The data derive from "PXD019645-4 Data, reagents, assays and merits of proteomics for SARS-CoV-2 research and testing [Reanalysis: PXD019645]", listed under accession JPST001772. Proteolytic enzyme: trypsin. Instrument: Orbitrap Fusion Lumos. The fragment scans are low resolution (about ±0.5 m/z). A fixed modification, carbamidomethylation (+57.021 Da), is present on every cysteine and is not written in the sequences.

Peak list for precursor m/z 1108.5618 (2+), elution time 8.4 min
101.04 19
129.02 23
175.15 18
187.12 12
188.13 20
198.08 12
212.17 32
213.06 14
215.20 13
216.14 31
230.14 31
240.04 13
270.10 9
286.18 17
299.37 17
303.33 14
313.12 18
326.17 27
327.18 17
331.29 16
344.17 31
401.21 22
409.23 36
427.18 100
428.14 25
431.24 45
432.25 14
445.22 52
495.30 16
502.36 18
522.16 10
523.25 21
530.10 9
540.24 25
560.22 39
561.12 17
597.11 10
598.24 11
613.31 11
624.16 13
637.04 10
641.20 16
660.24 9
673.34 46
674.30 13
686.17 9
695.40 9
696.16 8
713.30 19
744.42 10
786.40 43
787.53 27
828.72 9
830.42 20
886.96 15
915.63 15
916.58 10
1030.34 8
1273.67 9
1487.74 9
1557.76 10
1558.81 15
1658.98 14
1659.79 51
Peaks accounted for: 427.18 (b4-H2O), 445.22 (b4), 673.34 (y5), 431.24 (y3), 786.40 (y6), 560.22 (y4), 344.17 (b3), 216.14 (b2), 787.53 (y6 isotope), 326.17 (b3-H2O), 540.24 (b5-H2O), 188.13 (a2), 830.42 (y14 2+), 713.30 (b7-NH3), 175.15 (y1), 561.12 (y4 isotope), 286.18 (y2-NH3), 915.63 (y7), 886.96 (y15 2+), 1658.98 (y14), 432.25 (y3 isotope), 303.33 (y2), 674.30 (y5 isotope), 198.08 (b2-H2O), 1557.76 (y13), 916.58 (y7 isotope), 637.04 (y10 2+), 1273.67 (a12)
Top hit: NTQTLTADVKDNEIIEQQR
Reliability: secure
Other contenders: none found
Elemental formula: C91H154N28O36 | Mass error: +0.4 ppm | Backbone bonds with an ion: 13 of 18 | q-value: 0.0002 | Measured neutral mass: 2215.109 Da | Order not fixed by the main ion series: N1-T2, A7-V9, K10-N12